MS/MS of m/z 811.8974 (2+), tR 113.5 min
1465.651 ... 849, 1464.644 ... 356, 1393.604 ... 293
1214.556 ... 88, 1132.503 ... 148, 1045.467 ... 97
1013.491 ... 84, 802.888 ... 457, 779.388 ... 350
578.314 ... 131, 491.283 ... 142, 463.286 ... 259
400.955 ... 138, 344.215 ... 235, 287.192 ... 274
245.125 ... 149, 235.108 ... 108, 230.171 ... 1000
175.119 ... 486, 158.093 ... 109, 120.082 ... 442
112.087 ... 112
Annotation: 175.119 -> y1 +R | 1045.467 -> y11 | 1132.503 -> y12 +S | 287.192 -> b1 +[TMT6plex]-G | 344.215 -> b2 +G | 491.283 -> b3 +F | 578.314 -> b4 +S | 779.388 -> b7 +SGG | 1013.491 -> b9 +FS | 1214.556 -> b12 +GGS | 158.093 -> y1-NH3 | 245.125 -> y2-NH3 | 463.286 -> a3 | 802.888 -> precursor-H2O²⁺ | 235.108 -> int(FS) | 112.087 -> imm(R-NH3) | 120.082 -> imm(F) | 230.171 -> intact tag
Peptide call: [TMT6plex]-GGFSSGGFSGGSFSR - very high
Chemical formula: C68[13C]4H104N19[15N]O23
Calculated monoisotopic mass: 1621.7688 Da
Explained intensity: 74%

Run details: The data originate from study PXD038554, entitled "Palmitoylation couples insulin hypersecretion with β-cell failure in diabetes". The sample was obtained from Mus musculus. The sample: material: pancreatic islets; extract: acyl-RAC palmitoylated protein enrichment. Peptides were generated by digestion with trypsin. Data acquired on Q Exactive HF.